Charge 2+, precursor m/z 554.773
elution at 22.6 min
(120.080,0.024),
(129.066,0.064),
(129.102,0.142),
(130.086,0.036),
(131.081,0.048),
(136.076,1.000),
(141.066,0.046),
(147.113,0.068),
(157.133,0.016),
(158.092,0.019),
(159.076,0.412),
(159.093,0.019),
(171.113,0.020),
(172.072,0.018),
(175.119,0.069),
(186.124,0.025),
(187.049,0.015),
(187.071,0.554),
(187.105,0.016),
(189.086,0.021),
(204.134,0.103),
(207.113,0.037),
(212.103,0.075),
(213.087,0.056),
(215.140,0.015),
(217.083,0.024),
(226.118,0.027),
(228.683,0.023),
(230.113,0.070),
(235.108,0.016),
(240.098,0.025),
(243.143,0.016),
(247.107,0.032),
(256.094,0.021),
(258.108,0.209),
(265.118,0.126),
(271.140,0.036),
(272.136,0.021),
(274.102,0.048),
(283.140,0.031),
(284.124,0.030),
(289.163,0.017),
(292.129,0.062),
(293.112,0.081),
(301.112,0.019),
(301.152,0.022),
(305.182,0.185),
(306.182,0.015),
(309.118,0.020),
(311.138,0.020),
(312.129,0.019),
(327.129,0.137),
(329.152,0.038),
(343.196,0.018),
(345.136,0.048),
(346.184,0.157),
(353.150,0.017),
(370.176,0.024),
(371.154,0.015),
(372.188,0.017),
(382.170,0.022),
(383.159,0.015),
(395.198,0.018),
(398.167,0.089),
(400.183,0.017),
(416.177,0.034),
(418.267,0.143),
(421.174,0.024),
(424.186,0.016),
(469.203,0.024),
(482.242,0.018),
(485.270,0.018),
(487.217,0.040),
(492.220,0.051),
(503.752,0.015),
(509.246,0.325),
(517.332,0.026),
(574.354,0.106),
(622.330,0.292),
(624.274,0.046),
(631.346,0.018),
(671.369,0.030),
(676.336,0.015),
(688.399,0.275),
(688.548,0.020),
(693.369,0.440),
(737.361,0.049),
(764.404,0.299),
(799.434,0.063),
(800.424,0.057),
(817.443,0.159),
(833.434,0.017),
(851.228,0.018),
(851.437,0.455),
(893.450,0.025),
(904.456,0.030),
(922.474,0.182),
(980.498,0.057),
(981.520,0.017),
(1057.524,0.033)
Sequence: DAASAALYGNR
Reliability: secure, 99%
Matched intensity: 61% | Neutral mass: 1107.531 Da | Residues the ladder does not order: D1-A2
Fragment matches:
- 175.119: y1
- 289.163: y2
- 346.184: y3
- 509.246: y4
- 622.330: y5
- 693.369: y6
- 764.404: y7
- 851.437: y8
- 922.474: y9
- 187.071: b2
- 258.108: b3
- 416.177: b5
- 487.217: b6
- 158.092: y1-NH3
- 272.136: y2-NH3
- 492.220: y4-NH3
- 676.336: y6-NH3
- 833.434: y8-H2O
- 904.456: y9-H2O
- 240.098: b3-H2O
- 327.129: b4-H2O
- 398.167: b5-H2O
- 469.203: b6-H2O
- 159.076: a2
- 230.113: a3
- 172.072: GN internal
- 301.152: AASA internal
- 343.196: SAAL internal
- 136.076: immonium Y

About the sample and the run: The digestion used trypsin. Acquired on Q Exactive HF with HCD.